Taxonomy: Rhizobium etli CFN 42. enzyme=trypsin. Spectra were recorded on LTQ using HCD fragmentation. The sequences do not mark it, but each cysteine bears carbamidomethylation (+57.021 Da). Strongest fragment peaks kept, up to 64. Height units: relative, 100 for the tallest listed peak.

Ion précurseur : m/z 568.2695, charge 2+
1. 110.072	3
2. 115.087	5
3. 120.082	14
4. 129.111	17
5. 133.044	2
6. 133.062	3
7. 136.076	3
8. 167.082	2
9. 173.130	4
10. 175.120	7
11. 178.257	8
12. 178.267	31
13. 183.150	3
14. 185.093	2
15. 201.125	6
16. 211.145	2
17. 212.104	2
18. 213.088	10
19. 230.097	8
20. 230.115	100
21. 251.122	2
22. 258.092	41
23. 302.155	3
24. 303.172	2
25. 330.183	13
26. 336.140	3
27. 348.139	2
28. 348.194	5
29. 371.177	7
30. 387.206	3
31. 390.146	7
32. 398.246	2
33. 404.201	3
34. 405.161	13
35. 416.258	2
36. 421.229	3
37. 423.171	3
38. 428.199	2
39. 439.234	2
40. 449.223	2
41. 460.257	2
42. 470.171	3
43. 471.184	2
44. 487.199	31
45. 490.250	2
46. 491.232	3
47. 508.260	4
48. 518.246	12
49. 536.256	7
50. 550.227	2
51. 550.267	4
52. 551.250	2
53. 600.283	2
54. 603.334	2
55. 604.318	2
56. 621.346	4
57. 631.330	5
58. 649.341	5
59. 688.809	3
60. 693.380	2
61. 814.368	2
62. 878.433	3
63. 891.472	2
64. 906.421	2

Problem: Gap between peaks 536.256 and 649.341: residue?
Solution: Delta = 113.085; match: leucine or isoleucine (L/I) (residue mass 113.084).

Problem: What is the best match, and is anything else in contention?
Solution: LSFMGLPCPN
Estimated confidence: 99%

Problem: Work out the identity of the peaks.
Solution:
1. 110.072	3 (none)
2. 115.087	5 (none)
3. 120.082	14 (imm F)
4. 129.111	17 (none)
5. 133.044	2 (imm C(cam))
6. 133.062	3 (y1+)
7. 136.076	3 (none)
8. 167.082	2 (none)
9. 173.130	4 (a2+)
10. 175.120	7 (none)
11. 178.257	8 (none)
12. 178.267	31 (none)
13. 183.150	3 (internal LP-CO)
14. 185.093	2 (none)
15. 201.125	6 (b2+)
16. 211.145	2 (internal LP)
17. 212.104	2 (y2-H2O+)
18. 213.088	10 (y2-NH3+)
19. 230.097	8 (internal PC-CO)
20. 230.115	100 (y2+)
21. 251.122	2 (none)
22. 258.092	41 (internal PC)
23. 302.155	3 (internal MGL)
24. 303.172	2 (none)
25. 330.183	13 (b3-H2O+)
26. 336.140	3 (internal FMG)
27. 348.139	2 (none)
28. 348.194	5 (b3+)
29. 371.177	7 (internal LPC)
30. 387.206	3 (none)
31. 390.146	7 (y3+)
32. 398.246	2 (none)
33. 404.201	3 (none)
34. 405.161	13 (none)
35. 416.258	2 (none)
36. 421.229	3 (none)
37. 423.171	3 (internal SFMG)
38. 428.199	2 (internal GLPC)
39. 439.234	2 (none)
40. 449.223	2 (internal FMGL)
41. 460.257	2 (none)
42. 470.171	3 (y4-NH3+)
43. 471.184	2 (none)
44. 487.199	31 (y4+)
45. 490.250	2 (none)
46. 491.232	3 (none)
47. 508.260	4 (a5+)
48. 518.246	12 (b5-H2O+)
49. 536.256	7 (b5+)
50. 550.227	2 (none)
51. 550.267	4 (none)
52. 551.250	2 (none)
53. 600.283	2 (y5+)
54. 603.334	2 (none)
55. 604.318	2 (none)
56. 621.346	4 (a6+)
57. 631.330	5 (b6-H2O+)
58. 649.341	5 (b6+)
59. 688.809	3 (none)
60. 693.380	2 (none)
61. 814.368	2 (none)
62. 878.433	3 (a8+)
63. 891.472	2 (none)
64. 906.421	2 (b8+)

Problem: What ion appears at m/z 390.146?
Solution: Identity of m/z 390.146: y3+ - the last 3 residues (CPN), charge 1+.

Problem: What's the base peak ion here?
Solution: The peak at m/z 230.115 belongs to y2+, i.e. the last 2 residues (PN), charge 1+.

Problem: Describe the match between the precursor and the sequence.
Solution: Compared with the calculated m/z (568.2674), the error amounts to +3.7 ppm.